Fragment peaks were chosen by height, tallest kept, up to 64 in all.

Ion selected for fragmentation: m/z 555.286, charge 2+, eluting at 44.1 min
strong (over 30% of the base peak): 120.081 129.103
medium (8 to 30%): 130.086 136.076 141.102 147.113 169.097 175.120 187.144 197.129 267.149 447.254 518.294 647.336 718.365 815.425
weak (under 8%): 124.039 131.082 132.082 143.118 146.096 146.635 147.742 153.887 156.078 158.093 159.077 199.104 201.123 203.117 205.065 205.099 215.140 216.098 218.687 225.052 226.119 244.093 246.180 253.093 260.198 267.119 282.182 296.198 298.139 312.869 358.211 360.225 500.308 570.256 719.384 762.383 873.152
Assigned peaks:
| m/z | ion |
|---|---|
| 147.113 | y1 |
| 246.180 | y2 |
| 360.225 | y4 |
| 447.254 | y5 |
| 518.294 | y6 |
| 647.336 | y7 |
| 718.365 | y8 |
| 815.425 | y9 |
| 129.103 | y1-H2O |
| 130.086 | y1-NH3 |
| 267.149 | a2 |
| 131.082 | AS-CO internal |
| 141.102 | PA-CO internal |
| 159.077 | AS internal |
| 169.097 | PA internal |
| 216.098 | ASG internal |
| 298.139 | PAE internal |
| 120.081 | Imm-F |
Matches: {"FFPAEASGGVK": "confident"}
Molecular formula: C52H76N12O15; Monoisotopic mass: 1108.5553 Da; Share of listed intensity explained: 64%; Backbone bonds with an ion: 8 of 10; From protein: 2-dehydro-3-deoxyphosphogluconate aldolase (eda_2, A0A1Z1SSH3); Position in protein: 131-141; Precursor neutral mass: 1108.557 Da; Order not shown by the fragments: none

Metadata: The study's record names Candida albicans and Proteus mirabilis HI4320. The sample: strain: HI4320; medium: KBM cell culture medium; treatment: none (unconditioned medium); time: 5 h. Enzyme: trypsin. MS used: Q Exactive HF.